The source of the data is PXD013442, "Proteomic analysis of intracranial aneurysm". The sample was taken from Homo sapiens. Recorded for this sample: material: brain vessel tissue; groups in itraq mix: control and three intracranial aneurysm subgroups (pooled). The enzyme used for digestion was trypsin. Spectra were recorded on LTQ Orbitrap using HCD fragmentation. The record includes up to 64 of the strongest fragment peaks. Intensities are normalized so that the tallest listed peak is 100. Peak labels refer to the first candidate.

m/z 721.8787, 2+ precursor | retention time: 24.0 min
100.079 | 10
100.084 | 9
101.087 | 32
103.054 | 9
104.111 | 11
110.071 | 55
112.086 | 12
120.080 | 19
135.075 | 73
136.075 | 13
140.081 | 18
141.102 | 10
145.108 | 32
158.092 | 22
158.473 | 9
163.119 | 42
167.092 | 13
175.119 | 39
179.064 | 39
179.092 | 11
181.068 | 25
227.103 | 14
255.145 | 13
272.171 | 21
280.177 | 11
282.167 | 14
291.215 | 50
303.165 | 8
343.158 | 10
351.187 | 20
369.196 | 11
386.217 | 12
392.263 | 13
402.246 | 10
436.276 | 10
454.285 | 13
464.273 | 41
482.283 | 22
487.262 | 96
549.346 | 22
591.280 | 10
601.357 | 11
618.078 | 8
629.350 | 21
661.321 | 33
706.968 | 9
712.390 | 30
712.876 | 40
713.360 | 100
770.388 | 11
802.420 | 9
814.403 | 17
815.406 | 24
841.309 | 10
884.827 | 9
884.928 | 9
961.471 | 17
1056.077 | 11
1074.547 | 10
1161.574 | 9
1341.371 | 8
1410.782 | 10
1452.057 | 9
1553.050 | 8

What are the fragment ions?
imm H 110.071 | imm R-NH3 112.086 | imm F 120.080 | cleaved tag 145.108 | y1-NH3 158.092 | y1 175.119 | internal PE 227.103 | y2-NH3 255.145 | y2 272.171 | b1 282.167 | b2-H2O 351.187 | b2 369.196 | y3 386.217 | a3 454.285 | b3-H2O 464.273 | b3 482.283 | y4 487.262 | a4 601.357 | b4 629.350 | b5-H2O 712.390 | p-H2O^2 712.876 | y6 713.360 | y7 814.403 | y8 961.471 | y9 1074.547 | y10 1161.574

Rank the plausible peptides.
(+144.10)-HSIFTPETNPR, probability 0.99

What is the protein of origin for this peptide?
Plasminogen (PLG, P00747), residues 513 to 523.

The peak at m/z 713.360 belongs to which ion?
You are looking at y6 at m/z 713.360, which corresponds to the last 6 residues (PETNPR), charge 1+.

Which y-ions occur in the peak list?
y1, y2, y3, y4, y6, y7, y8, y9 and y10.

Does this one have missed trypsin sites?
It has none.